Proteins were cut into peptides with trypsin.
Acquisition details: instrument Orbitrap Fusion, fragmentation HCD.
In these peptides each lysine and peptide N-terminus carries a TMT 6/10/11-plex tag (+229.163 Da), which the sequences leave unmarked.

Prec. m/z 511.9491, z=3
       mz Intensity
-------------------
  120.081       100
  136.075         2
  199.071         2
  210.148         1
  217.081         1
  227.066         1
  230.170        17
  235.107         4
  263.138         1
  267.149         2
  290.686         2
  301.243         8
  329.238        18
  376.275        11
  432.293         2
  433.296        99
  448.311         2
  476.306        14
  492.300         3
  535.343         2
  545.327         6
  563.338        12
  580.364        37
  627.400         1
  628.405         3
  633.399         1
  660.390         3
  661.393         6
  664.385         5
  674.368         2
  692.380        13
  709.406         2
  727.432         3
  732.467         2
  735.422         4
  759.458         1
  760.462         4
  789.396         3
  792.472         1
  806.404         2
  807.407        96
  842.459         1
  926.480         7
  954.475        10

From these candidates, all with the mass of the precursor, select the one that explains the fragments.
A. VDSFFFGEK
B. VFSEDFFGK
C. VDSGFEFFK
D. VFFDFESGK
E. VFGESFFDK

Chosen: B (VFSEDFFGK). Compare the matched b and y ions: 3 for A, 12 for B, 2 for C, 4 for D and 3 for E.

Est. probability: 0.99
Interpreted peaks:
- y1, 376.275
- y2, 433.296
- y3, 580.364
- y3 2+, 290.686
- y4, 727.432
- y5, 842.459
- b1, 329.238
- b2, 476.306
- b3, 563.338
- b4, 692.380
- b5, 807.407
- b6, 954.475
- b3-H2O, 545.327
- b4-H2O, 674.368
- b5-H2O, 789.396
- a1, 301.243
- a2, 448.311
- a3, 535.343
- a4, 664.385
- a6, 926.480
- internal-SE-H2O, 199.071
- internal-SE, 217.081
- internal-FS, 235.107
- F immonium, 120.081
- whole tag, 230.170